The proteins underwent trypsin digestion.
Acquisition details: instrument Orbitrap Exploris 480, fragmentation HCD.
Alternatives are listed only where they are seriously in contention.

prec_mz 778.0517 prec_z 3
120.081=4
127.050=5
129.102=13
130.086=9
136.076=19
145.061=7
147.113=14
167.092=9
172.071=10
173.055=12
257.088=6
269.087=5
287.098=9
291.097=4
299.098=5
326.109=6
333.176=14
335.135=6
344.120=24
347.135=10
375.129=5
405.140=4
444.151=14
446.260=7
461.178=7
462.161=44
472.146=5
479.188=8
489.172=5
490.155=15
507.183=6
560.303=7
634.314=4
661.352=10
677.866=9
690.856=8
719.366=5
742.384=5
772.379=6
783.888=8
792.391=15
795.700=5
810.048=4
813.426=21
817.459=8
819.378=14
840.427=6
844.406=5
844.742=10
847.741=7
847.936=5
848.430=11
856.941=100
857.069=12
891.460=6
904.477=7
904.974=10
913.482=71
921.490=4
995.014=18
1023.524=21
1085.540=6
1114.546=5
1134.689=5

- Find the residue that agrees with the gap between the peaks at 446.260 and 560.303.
  The difference is 114.043, which corresponds to asparagine (N), residue mass 114.043.

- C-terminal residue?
  Lysine, K.

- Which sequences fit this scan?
  * DGNGYISAAELRH[Carbamidomethyl]VMTNLGEK (strong)

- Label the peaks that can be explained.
  y1-H2O at 129.102 | y1-NH3 at 130.086 | immonium Y at 136.076 | a2 at 145.061 | y1 at 147.113 | y3++ at 167.092 | int GN at 172.071 | b2 at 173.055 | b3-H2O at 269.087 | b3 at 287.098 | b4-H2O at 326.109 | y3 at 333.176 | int NGY at 335.135 | b4 at 344.120 | y4 at 446.260 | a5 at 479.188 | b5-H2O at 489.172 | b5-NH3 at 490.155 | b5 at 507.183 | y5 at 560.303 | y6 at 661.352 | y11++ at 677.866 | y12++ at 742.384 | precursor-NH3+++ at 772.379 | y7 at 792.391 | y14++ at 813.426 | y15-H2O++ at 847.936 | y15-NH3++ at 848.430 | y15++ at 856.941 | y8 at 891.460 | y16-H2O++ at 904.477 | y16-NH3++ at 904.974 | y16++ at 913.482 | y17++ at 995.014 | y18++ at 1023.524 | y9 at 1085.540